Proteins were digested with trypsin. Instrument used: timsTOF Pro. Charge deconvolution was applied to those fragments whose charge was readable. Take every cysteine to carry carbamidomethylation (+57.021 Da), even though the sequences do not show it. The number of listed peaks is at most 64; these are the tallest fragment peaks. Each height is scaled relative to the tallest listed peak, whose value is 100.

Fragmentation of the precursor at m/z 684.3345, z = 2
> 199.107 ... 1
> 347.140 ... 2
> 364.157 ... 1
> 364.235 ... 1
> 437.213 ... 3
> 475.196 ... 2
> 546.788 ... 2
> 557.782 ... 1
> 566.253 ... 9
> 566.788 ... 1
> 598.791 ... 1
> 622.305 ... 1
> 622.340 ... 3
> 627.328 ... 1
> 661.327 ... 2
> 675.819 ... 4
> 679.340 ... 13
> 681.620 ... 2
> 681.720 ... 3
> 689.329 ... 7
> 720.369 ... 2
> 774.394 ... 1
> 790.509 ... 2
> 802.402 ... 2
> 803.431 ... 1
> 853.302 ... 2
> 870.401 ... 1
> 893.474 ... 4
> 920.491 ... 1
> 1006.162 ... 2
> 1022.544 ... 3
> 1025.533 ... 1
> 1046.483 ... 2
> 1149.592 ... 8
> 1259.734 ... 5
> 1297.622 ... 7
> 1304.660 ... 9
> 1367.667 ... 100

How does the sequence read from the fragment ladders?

Precursor record: m/z 684.3345 | charge 2+ | neutral mass 1366.654 Da.

Beginning at water plus a proton (19.018), read the y ions from the C-terminus:
y 437.213: +418.195 = a gap, not read here
y 566.253: +129.040 = E
y 679.340: +113.087 = L/I
y 893.474: +214.134 = possibly L/I + T
y 1149.592: +256.118 = maybe Q + Q
Difference between MH+ and the last y ion: 218.07 = possibly A + M(+15.99), or M + S

For the b series, read from the N-terminus and start from a proton (1.007):
b 347.140: +346.133 = a gap, not read here
b 475.196: +128.056 = Q
b 689.329: +214.133 = possibly L/I + T
b 802.402: +113.073 = L/I
b 1046.483: +244.081 = possibly D + E, or M(+15.99) + P
MH+ minus water minus the last b ion: 303.17 = possibly F + R

From b 347.140, y 1149.592 and the neutral mass: 128.06 = Q
From b 1046.483, y 437.213 and the neutral mass: 115.03 = D

Result: [218.07]QQ[214.133]LED[303.17], incomplete where a mass is shown. Leu and Ile weigh the same, so both are written L.

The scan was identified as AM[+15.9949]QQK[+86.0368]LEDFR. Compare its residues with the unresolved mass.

218.07 = AM[+15.9949] (calculated 218.073)
214.133 = K[+86.0368] (calculated 214.132)
303.17 = FR (calculated 303.170)
Whole peptide: calculated 1366.655 Da, measured 1366.654.

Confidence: 0.90
Annotation:
| m/z | ion |
|---|---|
| 347.14 | b3 |
| 437.21 | y3 |
| 475.20 | b4 |
| 566.25 | y4 |
| 566.79 | y8-NH3++ |
| 661.33 | y5-H2O |
| 675.82 | parent-NH3++ |
| 679.34 | y5 |
| 689.33 | b5 |
| 802.40 | b6 |
| 893.47 | y6 |
| 1046.48 | b8 |
| 1149.59 | y8 |
| 1367.67 | parent |